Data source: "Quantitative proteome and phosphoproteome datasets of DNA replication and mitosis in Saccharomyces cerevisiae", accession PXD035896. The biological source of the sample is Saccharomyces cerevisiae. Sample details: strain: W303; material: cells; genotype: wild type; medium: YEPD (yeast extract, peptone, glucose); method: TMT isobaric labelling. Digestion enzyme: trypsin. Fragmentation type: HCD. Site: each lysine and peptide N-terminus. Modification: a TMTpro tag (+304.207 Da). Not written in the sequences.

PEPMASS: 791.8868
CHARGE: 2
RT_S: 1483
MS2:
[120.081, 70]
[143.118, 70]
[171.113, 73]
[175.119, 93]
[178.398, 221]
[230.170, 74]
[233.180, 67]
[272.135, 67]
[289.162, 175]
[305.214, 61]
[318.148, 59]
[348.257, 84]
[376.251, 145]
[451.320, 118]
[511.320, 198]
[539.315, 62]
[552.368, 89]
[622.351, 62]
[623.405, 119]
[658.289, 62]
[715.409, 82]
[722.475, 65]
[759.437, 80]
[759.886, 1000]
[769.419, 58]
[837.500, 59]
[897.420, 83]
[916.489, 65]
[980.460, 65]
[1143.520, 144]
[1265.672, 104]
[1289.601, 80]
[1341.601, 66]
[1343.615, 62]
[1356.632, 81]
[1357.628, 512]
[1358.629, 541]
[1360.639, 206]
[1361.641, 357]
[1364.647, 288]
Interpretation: AYM(ox)FFANENR (likely)
Interpreted peaks:
* 120.08 = imm(F)
* 175.12 = y1
* 272.14 = y2-17
* 289.16 = y2
* 305.21 = cleaved tag
* 348.26 = a1
* 376.25 = b1
* 511.32 = a2
* 539.32 = b2
* 622.35 = b3-64
* 759.89 = precursor-64^2
* 769.42 = b4-64
* 897.42 = y7
* 916.49 = b5-64
* 980.46 = y8-64
* 1143.52 = y9-64